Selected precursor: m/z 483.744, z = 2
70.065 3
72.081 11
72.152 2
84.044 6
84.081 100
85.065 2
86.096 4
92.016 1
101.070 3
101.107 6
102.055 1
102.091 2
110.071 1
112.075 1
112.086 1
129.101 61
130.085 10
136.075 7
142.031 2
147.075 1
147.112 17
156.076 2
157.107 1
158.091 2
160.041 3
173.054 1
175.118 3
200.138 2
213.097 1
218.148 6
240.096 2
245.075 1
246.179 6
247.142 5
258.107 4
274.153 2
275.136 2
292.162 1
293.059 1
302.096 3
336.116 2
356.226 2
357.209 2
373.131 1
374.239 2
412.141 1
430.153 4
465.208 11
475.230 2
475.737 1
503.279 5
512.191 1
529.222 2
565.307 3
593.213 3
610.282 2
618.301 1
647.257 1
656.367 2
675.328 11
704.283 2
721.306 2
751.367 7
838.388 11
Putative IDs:
1. KYGDEQVK: 99%
Chemical formula: C42H67N11O15
Calculated monoisotopic mass: 965.4818 Da
Bonds covered: 7 of 7
Protein's organism: Nitrospira moscoviensis
Precursor neutral mass: 965.473 Da
Order not fixed by the main ion series: none
Matched peaks:
70.065 3 ?
72.081 11 V immonium
72.152 2 ?
84.044 6 E-H2O immonium
84.081 100 K-NH3 immonium
85.065 2 ?
86.096 4 ?
92.016 1 ?
101.070 3 Q immonium
101.107 6 a1
102.055 1 E immonium
102.091 2 ?
110.071 1 ?
112.075 1 ?
112.086 1 ?
129.101 61 y1-H2O
130.085 10 y1-NH3
136.075 7 Y immonium
142.031 2 ?
147.075 1 ?
147.112 17 y1
156.076 2 ?
157.107 1 ?
158.091 2 ?
160.041 3 ?
173.054 1 ?
175.118 3 ?
200.138 2 ?
213.097 1 ?
218.148 6 ?
240.096 2 ?
245.075 1 ?
246.179 6 y2
247.142 5 ?
258.107 4 ?
274.153 2 b2-H2O
275.136 2 b2-NH3
292.162 1 b2
293.059 1 ?
302.096 3 internal-GDE
336.116 2 internal-YGD
356.226 2 y3-H2O
357.209 2 y3-NH3
373.131 1 internal-DEQ
374.239 2 y3
412.141 1 ?
430.153 4 internal-GDEQ
465.208 11 ?
475.230 2 precursor-NH3^2+
475.737 1 ?
503.279 5 y4
512.191 1 ?
529.222 2 ?
565.307 3 ?
593.213 3 ?
610.282 2 ?
618.301 1 y5
647.257 1 ?
656.367 2 ?
675.328 11 y6
704.283 2 b6-NH3
721.306 2 b6
751.367 7 ?
838.388 11 y7

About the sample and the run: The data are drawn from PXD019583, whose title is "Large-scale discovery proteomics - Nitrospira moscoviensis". Taxonomy: Nitrospira moscoviensis. Cleavage enzyme: trypsin. The data come from Q Exactive.